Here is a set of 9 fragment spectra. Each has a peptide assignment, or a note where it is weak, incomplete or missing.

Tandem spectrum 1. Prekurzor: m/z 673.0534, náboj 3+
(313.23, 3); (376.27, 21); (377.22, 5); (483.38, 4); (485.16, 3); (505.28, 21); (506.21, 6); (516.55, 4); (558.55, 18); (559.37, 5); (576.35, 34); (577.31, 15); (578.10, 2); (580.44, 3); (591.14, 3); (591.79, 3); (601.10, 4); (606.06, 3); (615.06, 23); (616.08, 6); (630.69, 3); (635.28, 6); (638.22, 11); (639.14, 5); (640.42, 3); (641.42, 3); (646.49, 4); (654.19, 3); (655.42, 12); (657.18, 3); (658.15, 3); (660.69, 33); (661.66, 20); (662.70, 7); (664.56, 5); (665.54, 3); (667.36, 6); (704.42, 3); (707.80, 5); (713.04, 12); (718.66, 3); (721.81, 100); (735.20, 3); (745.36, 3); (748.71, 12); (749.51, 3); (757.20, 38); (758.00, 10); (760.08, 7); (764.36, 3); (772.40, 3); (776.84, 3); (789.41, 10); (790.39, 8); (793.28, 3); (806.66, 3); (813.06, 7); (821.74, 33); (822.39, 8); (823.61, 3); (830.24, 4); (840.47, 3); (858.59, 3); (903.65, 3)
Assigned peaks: 376.27 y_1 +K(tmt); 505.28 y_2 +E; 576.35 y_3 +A; 789.41 y_5 +NV; 745.36 b_5; 858.59 b_6 +I; 558.55 b_8²⁺ +QE; 615.06 b_9²⁺ +I; 721.81 b_11²⁺ +NV; 757.20 b_12²⁺ +A; 821.74 b_13²⁺ +E; 377.22 y_1+i; 506.21 y_2+i; 577.31 y_3+i
Candidate sequences: {"K(tmt)GGSWIQEINVAEK(tmt)": "likely, 75%", "(tmt)-KGGSWIQEINVAEK(tmt)": "unlikely, 20%"}
Positional isomers that this scan does not fully resolve.

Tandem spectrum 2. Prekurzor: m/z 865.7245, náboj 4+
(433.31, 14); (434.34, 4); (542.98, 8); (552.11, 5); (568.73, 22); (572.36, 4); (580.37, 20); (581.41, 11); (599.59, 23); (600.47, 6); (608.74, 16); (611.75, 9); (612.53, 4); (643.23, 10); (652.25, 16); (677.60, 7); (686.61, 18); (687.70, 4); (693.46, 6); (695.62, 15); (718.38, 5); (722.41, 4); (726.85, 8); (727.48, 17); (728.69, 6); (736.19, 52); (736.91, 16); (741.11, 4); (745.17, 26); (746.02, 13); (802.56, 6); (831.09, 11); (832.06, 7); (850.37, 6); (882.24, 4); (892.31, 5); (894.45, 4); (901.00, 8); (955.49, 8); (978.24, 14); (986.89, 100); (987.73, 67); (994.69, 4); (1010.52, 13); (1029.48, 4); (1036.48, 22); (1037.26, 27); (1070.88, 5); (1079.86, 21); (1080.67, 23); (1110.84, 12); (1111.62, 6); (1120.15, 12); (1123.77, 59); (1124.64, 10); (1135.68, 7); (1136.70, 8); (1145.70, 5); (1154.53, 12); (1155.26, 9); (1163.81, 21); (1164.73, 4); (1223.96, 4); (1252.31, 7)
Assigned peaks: 433.31 y_2 +GK(tmt); 580.37 y_3 +F; 693.46 y_4 +L; 1135.68 y_9; 802.56 y_13²⁺; 831.09 y_14²⁺ +G; 986.89 y_17²⁺ +PLT; 1036.48 y_18²⁺ +V; 1079.86 y_19²⁺ +S; 572.36 b_3 +K(tmt)VD; 608.74 b_10²⁺; 695.62 b_12²⁺ +SS; 745.17 b_13²⁺ +V; 1037.26 b_19-H2O²⁺; 1110.84 b_20-H2O²⁺
Candidate sequences: {"K(tmt)VDSSVLGSLSSVPLTGFSFSPGNSSLFGK(tmt)": "probable, 90%", "(tmt)-KVDSSVLGSLSSVPLTGFSFSPGNSSLFGK(tmt)": "unlikely, 10%"}
Positional isomers that this scan does not fully resolve.
Elemental formula: C151[13C]8H253N35[15N]2O48
Calculated monoisotopic mass: 3458.8703 Da
Precursor error: -0.4 ppm
Cleavages seen: 11 of 29
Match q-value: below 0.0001

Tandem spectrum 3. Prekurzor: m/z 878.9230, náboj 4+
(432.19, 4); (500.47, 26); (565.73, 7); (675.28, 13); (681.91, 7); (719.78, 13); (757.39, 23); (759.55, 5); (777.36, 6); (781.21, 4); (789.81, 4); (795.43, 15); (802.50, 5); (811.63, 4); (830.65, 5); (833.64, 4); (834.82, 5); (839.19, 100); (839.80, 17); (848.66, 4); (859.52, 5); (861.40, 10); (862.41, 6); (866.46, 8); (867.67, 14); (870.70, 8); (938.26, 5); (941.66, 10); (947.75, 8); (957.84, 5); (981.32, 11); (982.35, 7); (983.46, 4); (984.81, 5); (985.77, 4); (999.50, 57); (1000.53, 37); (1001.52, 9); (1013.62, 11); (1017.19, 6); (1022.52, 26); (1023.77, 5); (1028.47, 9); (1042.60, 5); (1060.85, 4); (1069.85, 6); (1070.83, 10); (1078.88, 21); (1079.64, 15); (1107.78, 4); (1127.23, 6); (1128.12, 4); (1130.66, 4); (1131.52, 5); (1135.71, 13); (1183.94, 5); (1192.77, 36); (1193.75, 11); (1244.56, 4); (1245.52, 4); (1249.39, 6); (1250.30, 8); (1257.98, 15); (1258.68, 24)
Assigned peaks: 432.19 y_3 +EQR; 675.28 y_5 +NE; 999.50 y_8 +PNL; 500.47 y_8²⁺; 1130.66 y_9 +M; 1244.56 y_10 +N; 1078.88 b_16²⁺; 1257.98 b_19²⁺ +LNM; 1000.53 y_8+i
Candidate sequences: {"ADNNFNK(tmt)EQQNAFYEILNMPNLNEEQR": "probable, 90%"}
Elemental formula: C148[13C]4H231N42[15N]O51S
Calculated monoisotopic mass: 3511.6629 Da
Precursor error: -0.0 ppm
Cleavages seen: 6 of 26
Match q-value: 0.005

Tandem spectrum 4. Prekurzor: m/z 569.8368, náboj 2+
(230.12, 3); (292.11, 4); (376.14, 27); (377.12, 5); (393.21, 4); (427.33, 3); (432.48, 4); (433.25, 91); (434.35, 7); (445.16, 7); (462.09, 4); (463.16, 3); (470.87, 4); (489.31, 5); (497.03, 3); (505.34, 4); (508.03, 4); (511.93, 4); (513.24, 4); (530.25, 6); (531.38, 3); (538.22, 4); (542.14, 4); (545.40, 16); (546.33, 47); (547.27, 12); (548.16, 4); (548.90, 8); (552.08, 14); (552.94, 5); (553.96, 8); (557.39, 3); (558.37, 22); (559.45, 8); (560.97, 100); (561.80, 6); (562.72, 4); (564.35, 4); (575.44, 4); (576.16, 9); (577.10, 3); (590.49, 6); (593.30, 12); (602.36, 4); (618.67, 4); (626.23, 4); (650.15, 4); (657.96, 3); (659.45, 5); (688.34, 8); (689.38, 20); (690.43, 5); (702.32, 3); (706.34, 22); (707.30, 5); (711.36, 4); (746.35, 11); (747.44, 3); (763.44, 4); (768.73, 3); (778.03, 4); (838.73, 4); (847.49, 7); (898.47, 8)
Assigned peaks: 433.25 y_2 +GK(tmt); 546.33 y_3 +L; 659.45 y_4 +L; 847.49 y_6 +TS; 292.11 b_2 +QY; 393.21 b_3 +T; 593.30 b_5 +SL; 706.34 b_6 +L; 763.44 b_7 +G; 462.09 b_4-H2O; 576.16 b_5-NH3; 688.34 b_6-H2O; 689.38 b_6-NH3; 376.14 b_3-NH3 or y_1; 746.35 b_7-NH3 or y_5; 560.97 precursor-H2O²⁺; 434.35 y_2+i; 547.27 y_3+i; 577.10 b_5-NH3+i; 690.43 b_6-NH3+i; 707.30 b_6+i
Candidate sequences: {"QYTSLLGK(tmt)": "confident, 99%"}
Elemental formula: C49[13C]4H88N11[15N]O15
Calculated monoisotopic mass: 1137.6597 Da
Precursor error: -0.5 ppm
Cleavages seen: 6 of 7
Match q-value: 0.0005

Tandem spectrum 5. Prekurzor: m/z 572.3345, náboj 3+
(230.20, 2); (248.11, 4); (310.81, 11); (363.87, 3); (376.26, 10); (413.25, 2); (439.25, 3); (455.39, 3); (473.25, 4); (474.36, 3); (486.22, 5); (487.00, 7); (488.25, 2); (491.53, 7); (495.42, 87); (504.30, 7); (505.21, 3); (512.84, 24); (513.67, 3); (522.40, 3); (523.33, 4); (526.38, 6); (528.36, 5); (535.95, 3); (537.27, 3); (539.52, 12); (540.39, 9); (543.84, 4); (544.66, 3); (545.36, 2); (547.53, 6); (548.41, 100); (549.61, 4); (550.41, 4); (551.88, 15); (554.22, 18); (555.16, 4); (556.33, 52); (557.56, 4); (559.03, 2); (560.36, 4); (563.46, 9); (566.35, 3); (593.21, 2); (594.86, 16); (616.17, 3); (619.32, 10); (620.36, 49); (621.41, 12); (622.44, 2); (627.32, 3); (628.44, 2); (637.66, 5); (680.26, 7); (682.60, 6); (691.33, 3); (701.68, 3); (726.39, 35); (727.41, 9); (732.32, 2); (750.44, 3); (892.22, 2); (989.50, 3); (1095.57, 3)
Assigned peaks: 376.26 y_1 +K(tmt); 523.33 y_2 +F; 620.36 y_3 +P; 310.81 y_3²⁺; 691.33 y_4 +A; 989.50 y_7 +PNS; 495.42 y_7²⁺; 473.25 b_2 +K(tmt)D; 627.32 b_4 +PG; 726.39 b_5 +V; 512.84 b_8²⁺ +PNS; 1095.57 b_9 +A; 548.41 b_9²⁺; 539.52 b_9-H2O²⁺; 621.41 y_3+i; 727.41 b_5+i
Candidate sequences: {"K(tmt)DPGVPNSAPFK(tmt)": "probable, 95%"}
Elemental formula: C73[13C]8H129N17[15N]2O21
Calculated monoisotopic mass: 1713.9820 Da
Precursor error: -0.2 ppm
Cleavages seen: 7 of 11
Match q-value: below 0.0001

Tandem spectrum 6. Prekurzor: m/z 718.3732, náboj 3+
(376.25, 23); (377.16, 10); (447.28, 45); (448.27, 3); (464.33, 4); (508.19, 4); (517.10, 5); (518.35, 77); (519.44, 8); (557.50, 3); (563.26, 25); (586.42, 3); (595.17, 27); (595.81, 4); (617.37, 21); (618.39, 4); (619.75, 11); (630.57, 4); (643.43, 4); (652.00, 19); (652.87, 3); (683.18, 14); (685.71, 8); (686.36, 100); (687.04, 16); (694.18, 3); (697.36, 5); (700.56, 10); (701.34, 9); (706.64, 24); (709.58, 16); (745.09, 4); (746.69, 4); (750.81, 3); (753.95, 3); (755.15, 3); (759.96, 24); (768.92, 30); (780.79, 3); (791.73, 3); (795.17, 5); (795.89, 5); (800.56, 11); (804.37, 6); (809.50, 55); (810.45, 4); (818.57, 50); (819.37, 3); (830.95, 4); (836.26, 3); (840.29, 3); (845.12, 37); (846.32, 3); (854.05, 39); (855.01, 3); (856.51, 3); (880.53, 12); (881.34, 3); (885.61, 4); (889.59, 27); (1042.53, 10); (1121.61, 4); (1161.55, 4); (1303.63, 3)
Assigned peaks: 376.25 y_1 +K(tmt); 447.28 y_2 +A; 518.35 y_3 +A; 617.37 y_4 +V; 809.50 y_13²⁺; 1121.61 b_10; 768.92 b_14²⁺; 818.57 b_15²⁺ +V; 854.05 b_16²⁺ +A; 889.59 b_17²⁺ +A; 885.61 y_7-H2O; 800.56 y_13-H2O²⁺; 709.58 b_13-H2O²⁺; 759.96 b_14-H2O²⁺; 845.12 b_16-H2O²⁺; 880.53 b_17-H2O²⁺; 448.27 y_2+i; 519.44 y_3+i; 618.39 y_4+i
Candidate sequences: {"FVTSTSDHFVEGQTVAAK(tmt)": "probable, 85%"}
Elemental formula: C93[13C]4H150N23[15N]O31
Calculated monoisotopic mass: 2152.1003 Da
Precursor error: -1.2 ppm
Cleavages seen: 6 of 17
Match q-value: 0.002

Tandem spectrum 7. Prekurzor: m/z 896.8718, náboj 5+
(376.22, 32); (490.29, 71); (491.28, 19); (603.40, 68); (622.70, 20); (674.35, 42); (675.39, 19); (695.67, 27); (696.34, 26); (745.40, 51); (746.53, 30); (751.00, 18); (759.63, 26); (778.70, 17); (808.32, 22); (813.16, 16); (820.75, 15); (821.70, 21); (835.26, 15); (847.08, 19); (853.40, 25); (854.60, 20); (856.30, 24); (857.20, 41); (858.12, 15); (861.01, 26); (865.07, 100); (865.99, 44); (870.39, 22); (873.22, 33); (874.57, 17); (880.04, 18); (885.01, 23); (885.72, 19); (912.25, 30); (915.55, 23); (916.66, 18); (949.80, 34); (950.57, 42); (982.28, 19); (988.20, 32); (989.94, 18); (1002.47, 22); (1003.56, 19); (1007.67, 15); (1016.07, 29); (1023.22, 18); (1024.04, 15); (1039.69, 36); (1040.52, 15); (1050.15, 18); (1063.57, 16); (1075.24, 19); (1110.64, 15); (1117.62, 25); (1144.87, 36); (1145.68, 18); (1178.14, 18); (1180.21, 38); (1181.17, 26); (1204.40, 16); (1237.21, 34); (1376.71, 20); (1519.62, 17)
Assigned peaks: 376.22 y_1 +K(tmt); 490.29 y_2 +N; 603.40 y_3 +L; 674.35 y_4 +A; 915.55 y_7 +GLA; 821.70 y_14²⁺; 857.20 y_15²⁺ +A; 1376.71 y_25²⁺; 1002.47 b_7; 1117.62 b_8 +D; 1204.40 b_9 +S; 865.07 b_14²⁺; 1519.62 b_27²⁺; 745.40 y_5 or b_5; 491.28 y_2+i; 675.39 y_4+i
Candidate sequences: {"(tmt)-ASQTQQEDSGEQPLPPTSNQDLGEASLQATLLGLAALNK(tmt) at M+1": "probable, 90%"}
Elemental formula: C185[13C]8H318N50[15N]2O69
Calculated monoisotopic mass: 4478.3182 Da
Cleavages seen: 12 of 38
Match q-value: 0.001

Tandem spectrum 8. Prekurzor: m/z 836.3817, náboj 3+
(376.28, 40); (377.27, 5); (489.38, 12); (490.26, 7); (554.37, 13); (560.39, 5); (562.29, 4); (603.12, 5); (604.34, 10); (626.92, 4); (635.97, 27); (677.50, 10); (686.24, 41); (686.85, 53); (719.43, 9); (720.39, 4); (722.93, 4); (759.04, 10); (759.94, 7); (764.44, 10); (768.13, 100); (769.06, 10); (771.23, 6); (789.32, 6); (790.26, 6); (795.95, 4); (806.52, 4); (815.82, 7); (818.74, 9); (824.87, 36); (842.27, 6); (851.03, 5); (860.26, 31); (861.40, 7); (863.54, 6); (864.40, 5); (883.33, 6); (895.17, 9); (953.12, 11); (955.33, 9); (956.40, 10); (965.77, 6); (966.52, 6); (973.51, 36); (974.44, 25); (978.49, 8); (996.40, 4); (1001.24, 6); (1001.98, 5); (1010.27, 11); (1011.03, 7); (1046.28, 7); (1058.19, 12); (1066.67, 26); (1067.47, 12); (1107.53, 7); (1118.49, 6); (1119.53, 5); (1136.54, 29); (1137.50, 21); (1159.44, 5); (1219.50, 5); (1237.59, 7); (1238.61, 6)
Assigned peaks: 376.28 y_1 +K(tmt); 489.38 y_2 +L; 604.34 y_3 +D; 719.43 y_4 +D; 806.52 y_5 +S; 863.54 y_6 +G; 978.49 y_7 +D; 1107.53 y_8 +E; 554.37 y_8²⁺; 635.97 y_9²⁺ +Y; 686.24 y_10²⁺ +T; 768.13 y_11²⁺ +Y; 824.87 y_12²⁺ +L; 953.12 y_14²⁺ +WA; 603.12 b_6; 789.32 b_7 +W; 973.51 b_9 +AL; 1136.54 b_10 +Y; 1237.59 b_11 +T; 895.17 b_16²⁺; 1066.67 b_19²⁺ +DDL; 677.50 y_10-H2O²⁺; 759.04 y_11-H2O²⁺; 771.23 b_7-H2O; 955.33 b_9-H2O; 956.40 b_9-NH3; 1118.49 b_10-H2O; 1219.50 b_11-H2O; 860.26 b_8 or y_13²⁺; 1010.27 b_18²⁺ or y_15²⁺; 377.27 y_1+i; 720.39 y_4+i; 974.44 b_9+i; 1119.53 b_10-H2O+i; 1137.50 b_10+i; 1238.61 b_11+i
Candidate sequences: {"EESAADWALYTYEDGSDDLK(tmt)": "confident, 99%"}
Elemental formula: C107[13C]4H160N23[15N]O42
Calculated monoisotopic mass: 2506.1226 Da
Precursor error: +0.2 ppm
Cleavages seen: 14 of 19
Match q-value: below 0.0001

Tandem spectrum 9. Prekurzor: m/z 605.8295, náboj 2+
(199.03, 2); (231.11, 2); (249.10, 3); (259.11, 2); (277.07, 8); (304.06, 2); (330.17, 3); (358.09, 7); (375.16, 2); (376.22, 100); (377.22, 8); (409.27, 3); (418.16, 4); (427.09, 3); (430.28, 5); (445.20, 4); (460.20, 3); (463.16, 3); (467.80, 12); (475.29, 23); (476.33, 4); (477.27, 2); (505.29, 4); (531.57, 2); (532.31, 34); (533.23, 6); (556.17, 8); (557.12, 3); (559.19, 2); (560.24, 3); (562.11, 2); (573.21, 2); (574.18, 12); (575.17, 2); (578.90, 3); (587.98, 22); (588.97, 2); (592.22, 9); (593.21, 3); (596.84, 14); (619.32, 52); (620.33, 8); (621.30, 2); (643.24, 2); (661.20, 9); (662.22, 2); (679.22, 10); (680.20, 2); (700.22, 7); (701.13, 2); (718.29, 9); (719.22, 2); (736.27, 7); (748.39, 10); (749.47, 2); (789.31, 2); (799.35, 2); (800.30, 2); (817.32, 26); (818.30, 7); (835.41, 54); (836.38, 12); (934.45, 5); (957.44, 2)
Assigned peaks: 376.22 y_1 +K(tmt); 475.29 y_2 +V; 532.31 y_3 +G; 619.32 y_4 +S; 748.39 y_5 +E; 835.41 y_6 +S; 934.45 y_7 +V; 467.80 y_7²⁺; 277.07 b_2 +EF; 463.16 b_4 +VS; 592.22 b_5 +E; 679.22 b_6 +S; 736.27 b_7 +G; 259.11 b_2-H2O; 358.09 b_3-H2O; 445.20 b_4-H2O; 574.18 b_5-H2O; 661.20 b_6-H2O; 718.29 b_7-H2O; 817.32 b_8-H2O; 249.10 a_2; 596.84 precursor-H2O²⁺; 377.22 y_1+i; 476.33 y_2+i; 533.23 y_3+i; 575.17 b_5-H2O+i; 593.21 b_5+i; 620.33 y_4+i; 662.22 b_6-H2O+i; 680.20 b_6+i; 719.22 b_7-H2O+i; 749.47 y_5+i; 836.38 y_6+i
Candidate sequences: {"EFVSESGVK(tmt)": "confident, 99%"}
Elemental formula: C51[13C]4H88N11[15N]O18
Calculated monoisotopic mass: 1209.6444 Da
Precursor error: +0.0 ppm
Cleavages seen: 7 of 8
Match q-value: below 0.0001

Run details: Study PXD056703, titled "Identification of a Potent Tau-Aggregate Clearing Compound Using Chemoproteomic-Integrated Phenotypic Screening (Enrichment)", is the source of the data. This sample is of Homo sapiens origin. The sample: strain: SH-SY5Y; material: cell lysate; extract: streptavidin enrichment of probe-labelled proteins. Digestion was done with trypsin. Mass spectrometer Orbitrap Fusion Lumos, fragmentation CID. Fragment m/z values are accurate only to about 0.5.